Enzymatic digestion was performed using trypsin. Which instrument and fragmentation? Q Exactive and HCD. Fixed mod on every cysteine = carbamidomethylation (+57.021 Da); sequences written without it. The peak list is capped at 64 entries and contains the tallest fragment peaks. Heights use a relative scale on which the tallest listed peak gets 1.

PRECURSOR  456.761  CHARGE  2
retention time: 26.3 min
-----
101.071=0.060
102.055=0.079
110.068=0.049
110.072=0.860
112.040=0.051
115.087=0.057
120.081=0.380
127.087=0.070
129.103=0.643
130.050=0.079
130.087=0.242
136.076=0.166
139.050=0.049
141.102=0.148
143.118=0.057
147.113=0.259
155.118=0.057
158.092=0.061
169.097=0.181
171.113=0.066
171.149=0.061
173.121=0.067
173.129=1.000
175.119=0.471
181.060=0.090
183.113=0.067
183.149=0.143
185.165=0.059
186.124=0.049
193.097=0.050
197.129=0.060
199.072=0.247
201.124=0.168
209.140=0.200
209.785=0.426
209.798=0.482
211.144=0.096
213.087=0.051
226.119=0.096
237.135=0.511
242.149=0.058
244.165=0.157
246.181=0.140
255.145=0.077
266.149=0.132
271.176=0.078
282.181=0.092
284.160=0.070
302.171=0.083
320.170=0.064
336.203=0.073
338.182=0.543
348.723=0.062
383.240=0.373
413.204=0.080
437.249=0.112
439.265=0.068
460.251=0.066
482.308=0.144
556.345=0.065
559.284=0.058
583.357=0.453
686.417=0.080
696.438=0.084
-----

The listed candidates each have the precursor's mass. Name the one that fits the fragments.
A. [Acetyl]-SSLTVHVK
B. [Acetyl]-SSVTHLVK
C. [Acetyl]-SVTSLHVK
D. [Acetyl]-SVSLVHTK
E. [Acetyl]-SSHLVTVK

(A)
b and y ions matched to peaks: 8 for A, 5 for B, 5 for C, 2 for D and 5 for E.

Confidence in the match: 0.99
Fragment matches:
147.113 → y1 +K
246.181 → y2 +V
383.240 → y3 +H
482.308 → y4 +V
583.357 → y5 +T
696.438 → y6 +L
348.723 → y6 2+
130.050 → b1 +[Acetyl]-S
129.103 → y1-H2O
130.087 → y1-NH3
199.072 → b2-H2O
413.204 → b4-H2O
102.055 → a1
302.171 → a3
320.170 → internal TVH-H2O
336.203 → internal VHV
338.182 → internal TVH
437.249 → internal TVHV
110.072 → imm H